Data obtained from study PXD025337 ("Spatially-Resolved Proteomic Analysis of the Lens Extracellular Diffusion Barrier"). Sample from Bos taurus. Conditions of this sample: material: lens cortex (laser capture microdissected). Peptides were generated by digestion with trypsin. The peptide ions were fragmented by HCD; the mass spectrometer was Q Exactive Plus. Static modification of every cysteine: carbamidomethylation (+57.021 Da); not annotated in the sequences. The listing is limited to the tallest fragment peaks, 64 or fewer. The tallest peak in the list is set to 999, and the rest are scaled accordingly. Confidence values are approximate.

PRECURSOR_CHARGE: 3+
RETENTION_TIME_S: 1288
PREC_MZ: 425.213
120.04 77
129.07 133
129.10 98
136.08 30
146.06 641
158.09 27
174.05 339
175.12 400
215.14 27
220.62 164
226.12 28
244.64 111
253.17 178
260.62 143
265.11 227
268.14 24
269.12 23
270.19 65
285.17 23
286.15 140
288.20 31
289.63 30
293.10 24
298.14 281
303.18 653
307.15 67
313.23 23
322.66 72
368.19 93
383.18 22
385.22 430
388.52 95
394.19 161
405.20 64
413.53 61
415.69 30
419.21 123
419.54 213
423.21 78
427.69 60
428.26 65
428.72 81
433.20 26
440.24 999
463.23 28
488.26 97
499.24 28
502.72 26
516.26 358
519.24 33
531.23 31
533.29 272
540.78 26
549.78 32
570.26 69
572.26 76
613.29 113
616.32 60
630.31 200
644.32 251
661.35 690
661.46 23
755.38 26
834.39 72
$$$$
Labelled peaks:
- y1 +R, 175.12
- y2 +Q, 303.18
- y3 +H, 440.24
- y3²⁺, 220.62
- y4 +W(kyn), 630.31
- y7²⁺ +DMQ, 502.72
- b2 +IR, 270.19
- b3 +D, 385.22
- b4 +M, 516.26
- b5 +Q, 644.32
- b5²⁺, 322.66
- b6 +W(kyn), 834.39
- y1-NH3, 158.09
- y2-H2O, 285.17
- y2-NH3, 286.15
- y3-NH3, 423.21
- y4-NH3, 613.29
- y4-NH3²⁺, 307.15
- y8-NH3²⁺, 572.26
- b2-NH3, 253.17
- b3-NH3, 368.19
- b4-NH3, 499.24
- a4, 488.26
- a5, 616.32
- precursor-H2O³⁺, 419.21
- precursor-NH3³⁺, 419.54
- internal-RDMQ, 531.23
Suggested sequence: IRDMQW(kyn)HQR (confidence 90%)
Monoisotopic mass: 1272.6146 Da
Explained intensity: 55%
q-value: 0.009
Observed mass: 1272.617 Da
Residues the ladder does not order: I1-R2